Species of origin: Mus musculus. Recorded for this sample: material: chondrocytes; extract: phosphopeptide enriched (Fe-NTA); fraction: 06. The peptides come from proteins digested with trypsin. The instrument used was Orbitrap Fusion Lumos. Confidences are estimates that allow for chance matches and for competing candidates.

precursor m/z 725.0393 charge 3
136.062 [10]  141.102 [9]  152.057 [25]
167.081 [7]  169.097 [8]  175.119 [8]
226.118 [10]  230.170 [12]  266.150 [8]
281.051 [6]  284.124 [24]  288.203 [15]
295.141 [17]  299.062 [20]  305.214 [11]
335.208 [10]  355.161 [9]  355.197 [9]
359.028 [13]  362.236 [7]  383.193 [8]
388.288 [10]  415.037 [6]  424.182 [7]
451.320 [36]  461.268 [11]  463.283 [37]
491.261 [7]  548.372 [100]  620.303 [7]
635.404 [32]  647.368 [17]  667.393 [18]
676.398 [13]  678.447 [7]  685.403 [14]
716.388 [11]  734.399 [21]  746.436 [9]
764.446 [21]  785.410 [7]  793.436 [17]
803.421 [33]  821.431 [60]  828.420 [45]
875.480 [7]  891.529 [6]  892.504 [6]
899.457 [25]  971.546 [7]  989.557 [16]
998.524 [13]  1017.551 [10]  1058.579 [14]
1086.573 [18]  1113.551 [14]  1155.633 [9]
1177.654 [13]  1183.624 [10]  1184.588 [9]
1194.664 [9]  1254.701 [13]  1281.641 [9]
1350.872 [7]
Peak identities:
- int. PQ, 226.118
- cleaved tag, 305.214
- int. PQE, 355.161
- b1, 362.236
- y1, 451.320
- b2, 463.283
- y2, 548.372
- y3, 635.404
- b4, 647.368
- b5-H2O, 716.388
- b5, 734.399
- y4-H2O, 746.436
- y4, 764.446
- a6, 793.436
- b6-H2O, 803.421
- b6, 821.431
- y5-NH3, 875.480
- y5, 892.504
- y6-H2O, 971.546
- y6, 989.557
- b8, 1017.551
- y7-H3PO4, 1058.579
- b9-H3PO4, 1086.573
- b10-H3PO4, 1183.624
- y9-H3PO4, 1254.701
Proposed sequence: [TMTpro]-GTPSSSPVS[Phospho]PQESPK[TMTpro] - very high
Modifications: a TMTpro tag on the N-terminus, phosphorylation on S9 and a TMTpro tag on K15
Elemental formula: C78[13C]14H152N19[15N]4O34P
Monoisotopic mass: 2172.0961 Da
Error: -0.0 ppm
Bond coverage: 12 of 14
Species: Mus musculus